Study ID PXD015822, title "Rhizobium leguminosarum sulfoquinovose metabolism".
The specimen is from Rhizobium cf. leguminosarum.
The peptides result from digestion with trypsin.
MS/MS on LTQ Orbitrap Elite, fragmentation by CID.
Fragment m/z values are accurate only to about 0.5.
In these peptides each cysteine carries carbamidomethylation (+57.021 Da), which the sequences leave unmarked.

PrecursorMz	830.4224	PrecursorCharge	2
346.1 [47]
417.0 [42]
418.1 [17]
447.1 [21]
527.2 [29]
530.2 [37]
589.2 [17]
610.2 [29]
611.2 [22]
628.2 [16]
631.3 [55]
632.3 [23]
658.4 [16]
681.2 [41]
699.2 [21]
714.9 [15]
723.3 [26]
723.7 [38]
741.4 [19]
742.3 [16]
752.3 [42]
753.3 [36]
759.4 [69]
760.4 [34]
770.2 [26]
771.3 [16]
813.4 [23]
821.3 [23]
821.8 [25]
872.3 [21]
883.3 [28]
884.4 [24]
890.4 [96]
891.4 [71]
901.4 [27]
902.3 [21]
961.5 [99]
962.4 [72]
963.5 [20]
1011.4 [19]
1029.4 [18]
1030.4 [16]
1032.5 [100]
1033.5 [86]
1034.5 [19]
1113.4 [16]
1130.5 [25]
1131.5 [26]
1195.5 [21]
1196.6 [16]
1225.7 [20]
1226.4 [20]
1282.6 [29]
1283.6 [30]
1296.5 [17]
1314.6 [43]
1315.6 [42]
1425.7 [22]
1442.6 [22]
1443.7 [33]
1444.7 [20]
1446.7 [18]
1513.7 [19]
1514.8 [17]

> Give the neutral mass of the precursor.
1658.830 Da, obtained as 2 × (m/z − 1.00728).

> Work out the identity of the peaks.
346.1 [y4] | 417.0 [y5] | 530.2 [y6] | 631.3 [y7] | 759.4 [y8] | 890.4 [y9] | 961.5 [y10] | 1032.5 [y11] | 1195.5 [y12] | 1282.6 [y13] | 723.7 [y14++] | 628.2 [b5] | 699.2 [b6] | 770.2 [b7] | 901.4 [b8] | 1029.4 [b9] | 1130.5 [b10] | 1314.6 [b12] | 1442.6 [b14] | 1513.7 [b15] | 741.4 [y8-H2O] | 872.3 [y9-H2O] | 447.1 [b4-H2O] | 610.2 [b5-H2O] | 681.2 [b6-H2O] | 752.3 [b7-H2O] | 883.3 [b8-H2O] | 1011.4 [b9-H2O] | 1113.4 [b10-NH3] | 1296.5 [b12-H2O] | 1425.7 [b14-NH3] | 821.3 [precursor-H2O++] | 632.3 [y7 isotope] | 760.4 [y8 isotope] | 771.3 [b7 isotope] | 962.4 [y10 isotope] | 1196.6 [y12 isotope] | 1315.6 [b12 isotope] | 1514.8 [b15 isotope]

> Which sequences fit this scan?
TLYSYAAMQTIAGAAK
How sure: 99%

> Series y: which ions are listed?
y4, y5, y6, y7, y8, y9, y10, y11, y12, y13 and y14.

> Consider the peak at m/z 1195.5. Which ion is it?
What appears at m/z 1195.5 is y12, namely the last 12 residues (YAAMQTIAGAAK), charge 1+.

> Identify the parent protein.
Leucine transporter subunit (livK, A0A2K9Z7A3, Rhizobium leguminosarum), residues 298 to 313; the same sequence is also encoded elsewhere (other genes: 7).

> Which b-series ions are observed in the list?
b5, b6, b7, b8, b9, b10, b12, b14 and b15.